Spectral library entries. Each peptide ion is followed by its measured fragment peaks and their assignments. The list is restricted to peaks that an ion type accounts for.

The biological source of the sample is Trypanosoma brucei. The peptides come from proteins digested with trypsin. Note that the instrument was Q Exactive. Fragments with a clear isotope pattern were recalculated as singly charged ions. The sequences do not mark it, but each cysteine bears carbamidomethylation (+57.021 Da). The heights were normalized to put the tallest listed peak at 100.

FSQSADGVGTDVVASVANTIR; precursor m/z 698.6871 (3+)
101.07 → 12 = imm. Q
120.08 → 27 = imm. F
141.07 → 6 = int. SA-H2O
143.12 → 5 = int. VA-CO
159.08 → 7 = int. SA
159.11 → 4 = int. SV-CO
171.11 → 5 = int. VA
175.12 → 19 = y1
187.11 → 11 = int. SV
216.10 → 5 = int. SQ
235.11 → 4 = b2
256.09 → 11 = int. SAD-H2O
274.10 → 7 = int. SAD
287.13 → 6 = int. QSA
288.20 → 6 = y2
373.17 → 6 = int. VGTD
503.29 → 20 = y4
557.31 → 5 = y5-NH3
574.33 → 79 = y5
636.26 → 7 = b6
673.40 → 27 = y6
760.43 → 80 = y7
774.35 → 8 = b8-H2O
792.35 → 19 = b8
813.47 → 5 = y8-H2O
831.47 → 100 = y8
930.54 → 42 = y9
1047.43 → 15 = b11-H2O
1065.45 → 28 = b11
1146.50 → 10 = b12-H2O
1164.52 → 16 = b12
Assignment confidence: very strong

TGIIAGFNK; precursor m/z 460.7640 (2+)
120.08 → 98 = imm. F
129.10 → 57 = y1-H2O
130.09 → 18 = y1-NH3
131.08 → 15 = a2
147.11 → 32 = y1
159.08 → 30 = b2
242.15 → 13 = int. IAG
244.13 → 11 = y2-NH3
244.17 → 13 = a3
261.16 → 40 = y2
272.16 → 42 = b3
465.25 → 41 = y4
536.28 → 86 = y5
632.34 → 12 = y6-NH3
649.37 → 100 = y6
819.48 → 14 = y8
Assignment confidence: very strong